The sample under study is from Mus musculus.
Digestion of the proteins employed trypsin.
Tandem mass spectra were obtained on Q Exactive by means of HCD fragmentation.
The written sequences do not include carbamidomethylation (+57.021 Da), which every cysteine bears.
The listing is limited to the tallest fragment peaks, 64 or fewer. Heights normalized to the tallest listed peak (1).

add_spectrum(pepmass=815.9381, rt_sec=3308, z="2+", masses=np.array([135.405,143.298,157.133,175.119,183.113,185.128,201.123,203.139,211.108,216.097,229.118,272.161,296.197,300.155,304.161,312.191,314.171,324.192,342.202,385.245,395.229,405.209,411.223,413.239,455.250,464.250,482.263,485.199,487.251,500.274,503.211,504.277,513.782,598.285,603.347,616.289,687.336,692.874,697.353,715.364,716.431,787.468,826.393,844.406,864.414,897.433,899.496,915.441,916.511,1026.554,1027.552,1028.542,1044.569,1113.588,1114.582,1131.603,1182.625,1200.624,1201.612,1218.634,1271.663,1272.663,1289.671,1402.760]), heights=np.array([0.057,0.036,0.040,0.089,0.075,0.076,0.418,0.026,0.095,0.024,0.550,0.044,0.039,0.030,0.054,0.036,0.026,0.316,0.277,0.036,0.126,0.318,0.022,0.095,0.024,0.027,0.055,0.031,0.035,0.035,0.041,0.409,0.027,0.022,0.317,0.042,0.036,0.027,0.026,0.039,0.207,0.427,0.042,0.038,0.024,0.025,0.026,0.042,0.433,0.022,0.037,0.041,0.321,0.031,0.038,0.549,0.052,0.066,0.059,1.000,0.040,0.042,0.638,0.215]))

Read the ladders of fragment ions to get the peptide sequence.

From precursor m/z 815.9381 and charge 2+, the neutral mass comes to 1629.862 Da.

y ladder, read from the C-terminal end, beginning with water plus a proton (19.018):
y1 175.119: +156.101 = R
y2 304.161: +129.042 = E
y3 405.209: +101.048 = T
y4 504.277: +99.068 = V
y5 603.347: +99.070 = V
y6 716.431: +113.084 = L/I
y7 787.468: +71.037 = A
y8 916.511: +129.043 = E
y9 1044.569: +128.058 = Q
y10 1131.603: +87.034 = S
y11 1218.634: +87.031 = S
y12 1289.671: +71.037 = A
y13 1402.760: +113.089 = L/I
From the last y ion to the intact peptide (MH+): 228.11 = a gap that may be D + L/I, or E + V, or M + P (this step gives no order)

From a start of one proton (1.007), the b ions read from the N-terminal end:
b2 229.118: +228.111 = a gap that may be D + L/I, or E + V, or M + P (this step gives no order)
b3 342.202: +113.084 = L/I
b4 413.239: +71.037 = A
b5 500.274: +87.035 = S
b7 715.364: +215.090 = a gap that may be N + T, or Q + S (this step gives no order)
b8 844.406: +129.042 = E
b9 915.441: +71.035 = A

Result: {228.111}LASSQEALVVTER, incomplete where a mass is shown. Leu and Ile weigh the same, so both are written L.

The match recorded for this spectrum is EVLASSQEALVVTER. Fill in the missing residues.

- EV: calculated 228.111, observed 228.111
Its calculated mass is 1629.857 Da, and the precursor gives 1629.862.

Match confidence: 0.99
Marked peaks: [(157.133, "internal-LA-CO"), (175.119, "y1+"), (185.128, "internal-LA"), (201.123, "a2+"), (211.108, "b2-H2O+"), (216.097, "internal-SQ"), (229.118, "b2+"), (272.161, "internal-LAS"), (304.161, "y2+"), (314.171, "internal-EAL"), (324.192, "b3-H2O+"), (342.202, "b3+"), (385.245, "a4+"), (395.229, "b4-H2O+"), (405.209, "y3+"), (413.239, "b4+"), (482.263, "b5-H2O+"), (487.251, "y4-NH3+"), (500.274, "b5+"), (504.277, "y4+"), (513.782, "y9-H2O++"), (603.347, "y5+"), (692.874, "y13-H2O++"), (697.353, "b7-H2O+"), (715.364, "b7+"), (716.431, "y6+"), (787.468, "y7+"), (826.393, "b8-H2O+"), (844.406, "b8+"), (897.433, "b9-H2O+"), (915.441, "b9+"), (916.511, "y8+"), (1026.554, "y9-H2O+"), (1027.552, "y9-NH3+"), (1044.569, "y9+"), (1113.588, "y10-H2O+"), (1114.582, "y10-NH3+"), (1131.603, "y10+"), (1200.624, "y11-H2O+"), (1201.612, "y11-NH3+"), (1218.634, "y11+"), (1271.663, "y12-H2O+"), (1272.663, "y12-H2O+ isotope"), (1289.671, "y12+"), (1402.760, "y13+")]